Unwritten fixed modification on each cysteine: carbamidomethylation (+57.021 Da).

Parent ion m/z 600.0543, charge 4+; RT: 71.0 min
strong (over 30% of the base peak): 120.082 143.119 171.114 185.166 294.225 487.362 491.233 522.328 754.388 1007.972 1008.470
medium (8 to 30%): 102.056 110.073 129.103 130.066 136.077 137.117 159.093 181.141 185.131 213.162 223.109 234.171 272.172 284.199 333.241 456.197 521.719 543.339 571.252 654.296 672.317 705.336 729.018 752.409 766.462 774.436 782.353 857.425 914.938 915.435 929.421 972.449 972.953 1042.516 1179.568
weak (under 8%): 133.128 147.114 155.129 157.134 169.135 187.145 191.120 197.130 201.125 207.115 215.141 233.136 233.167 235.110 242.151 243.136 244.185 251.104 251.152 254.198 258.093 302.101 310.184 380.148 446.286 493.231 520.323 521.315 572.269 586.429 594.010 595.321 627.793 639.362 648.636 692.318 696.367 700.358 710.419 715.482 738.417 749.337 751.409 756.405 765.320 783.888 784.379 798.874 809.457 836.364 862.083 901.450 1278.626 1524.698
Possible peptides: {"VIAVADDFCKVHLFQYPCSK": "99%"}
Chemical formula: C109H165N27O30S2 | Monoisotopic mass: 2396.1657 Da | Matched intensity: 40% | Bond coverage: 15 of 19 | Source protein: Echinoderm microtubule-associated protein-like 4 (EML4, Q9HC35) | Protein positions: 803-822 | Organism: Homo sapiens | Observed mass: 2396.188 Da
Interpreted peaks: 110.073: imm H, 120.082: imm F, 129.103: y1-H2O, 136.077: imm Y, 147.114: y1, 185.166: a2, 213.162: b2, 242.151: int AVA, 284.199: b3, 302.101: int ADD, 491.233: y4, 648.636: y15^3, 654.296: y5, 672.317: y16^3, 705.336: y17^3, 729.018: y18^3, 765.320: y6-NH3, 782.353: y6, 783.888: y12^2, 857.425: y13^2, 914.938: y14^2, 915.435: y14^2 iso1, 929.421: y7, 972.449: y15^2, 972.953: y15^2 iso1, 1007.972: y16^2, 1008.470: y16^2 iso1, 1042.516: y8, 1179.568: y9, 1278.626: y10

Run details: Species of origin: Homo sapiens. Sample conditions: extract: whole proteome; method: triplex SILAC (light/medium/heavy), basic reversed-phase fractionation, Q Exactive; silac mix: light lenalidomide 1 uM, medium lenalidomide 10 uM, heavy DMSO; fraction: 01. The protease used was trypsin. Ions fragmented via HCD.